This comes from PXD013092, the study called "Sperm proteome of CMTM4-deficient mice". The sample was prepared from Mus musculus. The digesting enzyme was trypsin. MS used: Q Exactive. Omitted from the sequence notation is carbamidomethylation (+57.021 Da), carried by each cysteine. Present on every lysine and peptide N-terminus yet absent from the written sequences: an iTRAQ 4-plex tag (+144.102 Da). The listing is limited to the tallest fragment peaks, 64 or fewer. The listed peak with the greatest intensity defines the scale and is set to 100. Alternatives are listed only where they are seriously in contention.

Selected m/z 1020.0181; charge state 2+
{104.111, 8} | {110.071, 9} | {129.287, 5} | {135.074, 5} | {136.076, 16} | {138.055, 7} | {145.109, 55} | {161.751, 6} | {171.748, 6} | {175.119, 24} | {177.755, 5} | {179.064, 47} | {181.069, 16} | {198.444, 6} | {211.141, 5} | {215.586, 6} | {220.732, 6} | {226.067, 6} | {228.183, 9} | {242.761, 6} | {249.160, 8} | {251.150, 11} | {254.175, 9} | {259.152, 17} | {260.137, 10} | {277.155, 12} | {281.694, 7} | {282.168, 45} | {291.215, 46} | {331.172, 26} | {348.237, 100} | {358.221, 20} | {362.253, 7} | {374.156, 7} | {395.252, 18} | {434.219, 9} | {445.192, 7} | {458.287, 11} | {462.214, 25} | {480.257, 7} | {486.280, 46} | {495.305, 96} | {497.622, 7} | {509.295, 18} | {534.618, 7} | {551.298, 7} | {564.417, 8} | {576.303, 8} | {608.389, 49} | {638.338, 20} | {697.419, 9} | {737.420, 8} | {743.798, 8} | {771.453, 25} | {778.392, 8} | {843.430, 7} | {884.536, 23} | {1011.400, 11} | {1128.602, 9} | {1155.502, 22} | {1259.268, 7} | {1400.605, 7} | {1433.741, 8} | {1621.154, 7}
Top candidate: HLNEGTDEDIYLFGK
P(correct): 0.99
Modifications: only the fixed ones
Molecular formula: C86[13C]6H139N21[15N]2O29
Share of listed intensity explained: 54%
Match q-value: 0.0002
Source protein: Beta-galactoside alpha-2,6-sialyltransferase 1 (St6gal1, Q64685)
Position in protein: 378-392
Species: Mus musculus
Fragment assignments: 110.071 [imm H] | 136.076 [imm Y] | 145.109 [cleaved tag] | 249.160 [internal IY-CO] | 254.175 [a1] | 277.155 [internal IY] | 282.168 [b1] | 291.215 [y1] | 348.237 [y2] | 395.252 [b2] | 495.305 [y3] | 509.295 [b3] | 608.389 [y4] | 638.338 [b4] | 771.453 [y5] | 778.392 [b6-H2O] | 884.536 [y6] | 1128.602 [y8] | 1155.502 [b9]